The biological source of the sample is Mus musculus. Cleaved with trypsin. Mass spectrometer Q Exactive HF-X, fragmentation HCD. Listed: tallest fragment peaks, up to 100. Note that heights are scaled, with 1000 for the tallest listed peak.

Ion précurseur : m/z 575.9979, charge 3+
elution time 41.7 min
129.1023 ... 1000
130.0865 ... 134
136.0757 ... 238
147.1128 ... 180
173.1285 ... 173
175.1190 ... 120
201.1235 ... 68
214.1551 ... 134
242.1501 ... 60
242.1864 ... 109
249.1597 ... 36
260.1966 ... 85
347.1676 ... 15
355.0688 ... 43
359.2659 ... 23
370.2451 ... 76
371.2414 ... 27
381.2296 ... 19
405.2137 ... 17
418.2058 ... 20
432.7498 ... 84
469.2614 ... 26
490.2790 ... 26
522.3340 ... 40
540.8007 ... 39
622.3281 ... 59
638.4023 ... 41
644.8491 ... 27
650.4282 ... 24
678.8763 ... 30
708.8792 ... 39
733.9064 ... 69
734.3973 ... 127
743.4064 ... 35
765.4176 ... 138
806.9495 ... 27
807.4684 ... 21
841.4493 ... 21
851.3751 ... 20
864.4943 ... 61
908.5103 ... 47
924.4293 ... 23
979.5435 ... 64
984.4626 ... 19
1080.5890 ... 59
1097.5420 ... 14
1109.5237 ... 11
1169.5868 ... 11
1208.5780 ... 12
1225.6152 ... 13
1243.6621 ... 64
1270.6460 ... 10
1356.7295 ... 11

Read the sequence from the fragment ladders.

Precursor record: m/z 575.9979 | charge 3+ | neutral mass 1724.972 Da.

y series | from C-terminus | start H2O + H+ (19.018):
y1 147.1128: +128.0950 = K
y2 260.1966: +113.0838 = L/I
y3 359.2659: +99.0693 = V
y4 522.3340: +163.0681 = Y
y5 650.4282: +128.0942 = K
y7 908.5103: +258.0821 = possibly E + E
y8 979.5435: +71.0332 = A
y9 1080.5890: +101.0455 = T
y10 1243.6621: +163.0731 = Y
y11 1356.7295: +113.0674 = L/I
Gap between the last y ion and the whole peptide (MH+): 369.25 = unidentified residues

Start at 1.007 (a proton) and follow the b series from the N-terminus:
b2 242.1864: +241.1791 = a gap (could be K + L/I, in either order)
b3 370.2451: +128.0587 = Q

What the steps support is [gap 241.1791]QLYTA[gap 258.0821]KYVLK; they leave the rest open. Read L as L or I.

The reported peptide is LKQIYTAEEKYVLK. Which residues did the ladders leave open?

241.1791: LK, 241.179 by calculation
258.0821: EE, 258.085 by calculation
Whole peptide: calculated 1724.971 Da, measured 1724.972.

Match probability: 99%
Fragment annotation: 129.1023 [y1-H2O], 136.0757 [imm. Y], 147.1128 [y1], 130.0865 [y1-NH3], 734.3973 [y12-NH3++], 242.1864 [b2], 260.1966 [y2], 370.2451 [b3], 733.9064 [b12++], 979.5435 [y8], 1243.6621 [y10], 622.3281 [y10++], 1080.5890 [y9], 908.5103 [y7], 522.3340 [y4], 540.8007 [y9++], 678.8763 [y11++], 806.9495 [y13++], 490.2790 [y8++], 650.4282 [y5], 359.2659 [y3], 381.2296 [y6-H2O++], 405.2137 [int QIY], 1356.7295 [y11]